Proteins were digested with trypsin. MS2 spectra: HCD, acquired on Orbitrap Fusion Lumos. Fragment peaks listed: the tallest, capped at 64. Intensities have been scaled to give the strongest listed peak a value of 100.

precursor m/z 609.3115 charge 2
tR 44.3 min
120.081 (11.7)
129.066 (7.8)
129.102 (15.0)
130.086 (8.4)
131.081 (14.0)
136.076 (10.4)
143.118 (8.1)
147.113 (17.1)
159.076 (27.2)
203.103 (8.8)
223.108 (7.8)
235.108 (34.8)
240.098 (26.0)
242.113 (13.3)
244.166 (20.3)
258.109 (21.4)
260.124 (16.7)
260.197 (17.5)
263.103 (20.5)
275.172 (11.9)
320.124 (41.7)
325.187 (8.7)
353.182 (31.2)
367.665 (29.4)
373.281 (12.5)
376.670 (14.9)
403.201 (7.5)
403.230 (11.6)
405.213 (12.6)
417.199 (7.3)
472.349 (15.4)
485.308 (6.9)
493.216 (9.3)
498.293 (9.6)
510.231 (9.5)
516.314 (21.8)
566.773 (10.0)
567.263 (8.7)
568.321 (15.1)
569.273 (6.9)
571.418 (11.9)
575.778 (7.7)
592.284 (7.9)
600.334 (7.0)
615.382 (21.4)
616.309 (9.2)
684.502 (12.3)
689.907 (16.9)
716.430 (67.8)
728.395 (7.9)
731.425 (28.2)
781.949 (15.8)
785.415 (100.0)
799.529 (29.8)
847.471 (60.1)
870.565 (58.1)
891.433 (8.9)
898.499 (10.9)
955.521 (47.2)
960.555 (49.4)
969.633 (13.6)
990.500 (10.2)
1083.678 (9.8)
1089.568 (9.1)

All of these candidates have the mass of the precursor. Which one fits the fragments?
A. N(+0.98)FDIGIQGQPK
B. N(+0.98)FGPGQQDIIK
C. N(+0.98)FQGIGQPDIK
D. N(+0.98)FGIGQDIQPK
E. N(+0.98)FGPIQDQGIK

D

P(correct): 0.98
Marked peaks: 785.415 = y7+, 955.521 = y9+, 320.124 = b3+, 235.108 = a2+, 263.103 = b2+, 244.166 = y2+, 147.113 = y1+, 129.102 = y1-H2O+, 120.081 = imm. F, 898.499 = y8+, 130.086 = y1-NH3+, 728.395 = y6+, 600.334 = y5+, 485.308 = y4+